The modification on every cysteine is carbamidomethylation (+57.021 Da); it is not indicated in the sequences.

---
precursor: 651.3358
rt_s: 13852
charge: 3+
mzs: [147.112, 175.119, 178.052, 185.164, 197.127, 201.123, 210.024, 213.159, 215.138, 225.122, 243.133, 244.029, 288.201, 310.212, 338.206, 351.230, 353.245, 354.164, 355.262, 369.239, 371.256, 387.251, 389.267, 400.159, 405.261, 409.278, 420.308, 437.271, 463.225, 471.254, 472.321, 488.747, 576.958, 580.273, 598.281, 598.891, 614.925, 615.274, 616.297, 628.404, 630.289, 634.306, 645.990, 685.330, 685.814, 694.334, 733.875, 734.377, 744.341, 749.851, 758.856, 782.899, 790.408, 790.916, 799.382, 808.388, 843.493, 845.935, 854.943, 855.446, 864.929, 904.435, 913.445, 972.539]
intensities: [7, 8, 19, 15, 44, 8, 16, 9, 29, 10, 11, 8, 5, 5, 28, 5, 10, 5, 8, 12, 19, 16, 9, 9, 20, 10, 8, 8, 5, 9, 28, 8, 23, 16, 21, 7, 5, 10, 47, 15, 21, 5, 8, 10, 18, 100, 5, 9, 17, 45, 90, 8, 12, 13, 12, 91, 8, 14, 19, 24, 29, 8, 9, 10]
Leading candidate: unidentified
Precursor neutral mass: 1950.986 Da

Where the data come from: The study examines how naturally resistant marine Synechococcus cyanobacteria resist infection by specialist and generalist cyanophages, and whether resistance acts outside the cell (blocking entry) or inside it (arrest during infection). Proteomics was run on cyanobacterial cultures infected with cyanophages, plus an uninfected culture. Experimental condition: organism: Synechococcus; treatment: cyanophage infection. Digested with trypsin. Tandem mass spectra were obtained on Q Exactive by means of HCD fragmentation.